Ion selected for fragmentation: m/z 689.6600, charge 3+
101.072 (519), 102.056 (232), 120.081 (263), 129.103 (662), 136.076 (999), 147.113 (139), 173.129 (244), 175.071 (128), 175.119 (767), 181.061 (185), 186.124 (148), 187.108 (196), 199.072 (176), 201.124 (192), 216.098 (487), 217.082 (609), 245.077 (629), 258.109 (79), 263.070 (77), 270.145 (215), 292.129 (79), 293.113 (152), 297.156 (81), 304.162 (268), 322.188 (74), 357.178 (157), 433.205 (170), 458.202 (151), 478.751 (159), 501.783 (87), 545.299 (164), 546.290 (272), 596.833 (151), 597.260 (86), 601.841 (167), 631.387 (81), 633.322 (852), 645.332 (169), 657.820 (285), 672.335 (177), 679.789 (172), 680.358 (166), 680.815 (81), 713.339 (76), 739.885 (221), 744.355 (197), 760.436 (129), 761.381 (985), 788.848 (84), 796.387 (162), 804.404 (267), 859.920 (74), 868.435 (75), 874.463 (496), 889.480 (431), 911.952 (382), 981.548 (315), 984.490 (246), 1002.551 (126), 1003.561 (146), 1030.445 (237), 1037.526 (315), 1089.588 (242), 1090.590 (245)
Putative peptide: DESQEGKQQYLQSIEER (high)
Modifications: none
Chemical formula: C85H135N25O35
Error: +1.4 ppm
Bonds covered: 12 of 16
Order not fixed by the main ion series: D1-E2, G6-Q9
Assignments:
101.072 → Imm-Q
102.056 → Imm-E
136.076 → Imm-Y
173.129 → internal SI-CO
175.119 → y1
186.124 → internal GK
201.124 → internal SI
216.098 → internal SQ
217.082 → a2
245.077 → b2
258.109 → internal QE
292.129 → internal QY
304.162 → y2
433.205 → y3
546.290 → y4
597.260 → b10^2+
633.322 → y5
739.885 → y12^2+
744.355 → y6-NH3
761.381 → y6
804.404 → y13^2+
859.920 → y14-NH3^2+
868.435 → y14^2+
874.463 → y7
911.952 → y15^2+
1030.445 → b9
1037.526 → y8

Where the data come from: The sample is from Homo sapiens. Experimental condition: strain: K562; material: nuclear fraction; extract: total protein; method: nanoLC-MS/MS Q Exactive Plus, data-dependent. Cleaved with trypsin. Fragmentation by HCD.